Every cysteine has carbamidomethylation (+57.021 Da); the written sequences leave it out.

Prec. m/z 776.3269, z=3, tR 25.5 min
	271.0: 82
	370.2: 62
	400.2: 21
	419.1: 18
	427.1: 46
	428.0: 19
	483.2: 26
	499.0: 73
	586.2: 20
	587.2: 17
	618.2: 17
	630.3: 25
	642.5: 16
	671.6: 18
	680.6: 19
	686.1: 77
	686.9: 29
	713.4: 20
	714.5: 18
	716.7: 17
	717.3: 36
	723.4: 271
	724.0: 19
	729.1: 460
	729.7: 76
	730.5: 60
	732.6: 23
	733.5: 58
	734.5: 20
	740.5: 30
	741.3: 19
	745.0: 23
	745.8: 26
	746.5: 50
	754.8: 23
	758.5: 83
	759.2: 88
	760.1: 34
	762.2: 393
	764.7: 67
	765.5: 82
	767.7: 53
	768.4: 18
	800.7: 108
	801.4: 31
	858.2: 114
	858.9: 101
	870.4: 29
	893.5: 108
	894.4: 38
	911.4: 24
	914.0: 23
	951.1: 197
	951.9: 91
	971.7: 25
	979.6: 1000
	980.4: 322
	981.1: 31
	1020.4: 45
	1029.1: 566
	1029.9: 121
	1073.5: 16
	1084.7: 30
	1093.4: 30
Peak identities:
m/z 271.0: b2
m/z 370.2: b3
m/z 427.1: b4
m/z 723.4: y20-18^3+ or y20-17^3+
m/z 729.1: y20^3+ or y12^2+
m/z 800.7: y14^2+
m/z 858.2: y15^2+
m/z 870.4: b9
m/z 893.5: y16^2+
m/z 951.1: y17^2+
m/z 979.6: y18^2+
m/z 1029.1: y19^2+
Candidate: (carb)-VQVGDADAASNQSEEEHSHHH, highly likely, 85%; other, less likely, 15%
Formula: C92H135N33O39
Monoisotopic mass: 2325.9595 Da
Intensity explained: 53%
Bonds covered: 7 of 20
Protein match: Uncharacterized protein YtkA (ytkA, P40768)
Location: 125-145
Species: Bacillus subtilis
Residues the ladder does not order: V1-Q2, S10-H21

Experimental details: Derived from Bacillus subtilis subsp. subtilis str. 168. Sample conditions: strain: 168 trp+; material: cells; extract: Lys-C digest; method: LTQ Orbitrap Elite, CID. Acquired with CID fragmentation. MS2 resolution: low (0.5 m/z tolerance).